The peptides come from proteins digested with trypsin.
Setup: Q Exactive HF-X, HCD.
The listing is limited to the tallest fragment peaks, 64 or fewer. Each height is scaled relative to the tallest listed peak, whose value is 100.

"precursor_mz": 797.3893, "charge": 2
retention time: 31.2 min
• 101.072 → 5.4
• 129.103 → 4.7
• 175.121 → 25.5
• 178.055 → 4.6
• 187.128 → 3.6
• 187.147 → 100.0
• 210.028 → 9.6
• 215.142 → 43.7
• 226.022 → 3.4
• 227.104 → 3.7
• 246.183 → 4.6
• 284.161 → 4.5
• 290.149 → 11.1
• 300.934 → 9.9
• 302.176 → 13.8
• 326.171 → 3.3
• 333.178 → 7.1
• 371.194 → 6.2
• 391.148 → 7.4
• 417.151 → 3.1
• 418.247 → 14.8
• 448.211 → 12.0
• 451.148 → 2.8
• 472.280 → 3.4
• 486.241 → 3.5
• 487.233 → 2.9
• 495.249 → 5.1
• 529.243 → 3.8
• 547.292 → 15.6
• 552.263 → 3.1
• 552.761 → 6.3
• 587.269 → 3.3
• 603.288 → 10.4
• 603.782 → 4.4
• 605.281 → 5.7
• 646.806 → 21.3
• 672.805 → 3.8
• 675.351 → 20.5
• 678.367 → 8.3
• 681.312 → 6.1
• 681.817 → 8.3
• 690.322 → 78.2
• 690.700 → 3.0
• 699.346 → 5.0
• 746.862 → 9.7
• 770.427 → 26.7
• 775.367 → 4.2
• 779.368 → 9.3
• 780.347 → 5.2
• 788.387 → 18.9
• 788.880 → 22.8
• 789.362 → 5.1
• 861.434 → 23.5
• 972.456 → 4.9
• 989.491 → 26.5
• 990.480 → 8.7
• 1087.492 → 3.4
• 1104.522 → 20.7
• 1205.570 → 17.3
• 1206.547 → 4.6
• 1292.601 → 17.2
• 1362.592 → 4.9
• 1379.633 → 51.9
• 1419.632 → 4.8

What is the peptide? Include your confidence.
TLSSTDQWQEKDR
Confidence: confident
Also possible: none

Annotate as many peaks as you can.
ion	m/z
y1	175.12
y2	290.15
y3	418.25
y4	547.29
y5	675.35
y6	861.43
y7	989.49
y7++	495.25
y8	1104.52
y8++	552.76
y9	1205.57
y9++	603.29
y10	1292.60
y10++	646.81
y11	1379.63
y11++	690.32
y12++	746.86
b2	215.14
b3	302.18
b6	605.28
y7-NH3	972.46
y7-H2O++	486.24
y8-NH3	1087.49
y11-H2O++	681.31
b3-H2O	284.16
b4-H2O	371.19
b6-H2O	587.27
a2	187.15
parent-H2O++	788.39
parent-NH3++	788.88
internal-SSTD	391.15
imm. Q	101.07
y11-H2O++ 13C	681.82